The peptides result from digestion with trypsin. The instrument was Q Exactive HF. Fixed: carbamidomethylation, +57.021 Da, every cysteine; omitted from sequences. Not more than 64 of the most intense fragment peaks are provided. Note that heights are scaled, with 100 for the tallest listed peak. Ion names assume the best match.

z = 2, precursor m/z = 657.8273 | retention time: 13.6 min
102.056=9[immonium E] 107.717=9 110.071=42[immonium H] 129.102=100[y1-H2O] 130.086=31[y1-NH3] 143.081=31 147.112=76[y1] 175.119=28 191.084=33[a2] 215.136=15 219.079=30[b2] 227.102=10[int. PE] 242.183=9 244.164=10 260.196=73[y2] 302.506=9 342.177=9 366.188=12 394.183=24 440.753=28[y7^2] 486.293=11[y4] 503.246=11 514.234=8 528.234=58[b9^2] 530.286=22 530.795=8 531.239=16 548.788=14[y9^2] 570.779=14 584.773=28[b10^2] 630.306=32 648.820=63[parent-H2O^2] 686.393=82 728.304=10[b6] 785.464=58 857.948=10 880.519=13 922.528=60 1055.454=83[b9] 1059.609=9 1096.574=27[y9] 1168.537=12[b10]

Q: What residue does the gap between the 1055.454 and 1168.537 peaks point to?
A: The interval measures 113.083 and matches leucine or isoleucine (L/I), residue mass 113.084.

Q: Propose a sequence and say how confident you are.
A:
  SMSEHRTPEIK (firm, 99%)
Probably mixed in: AGQHHVGGVNAIR (2+), giving 175.12 = y1 | 394.18 = b4 | 531.24 = b5 | 630.31 = b6 | 686.39 = y7 | 785.46 = y8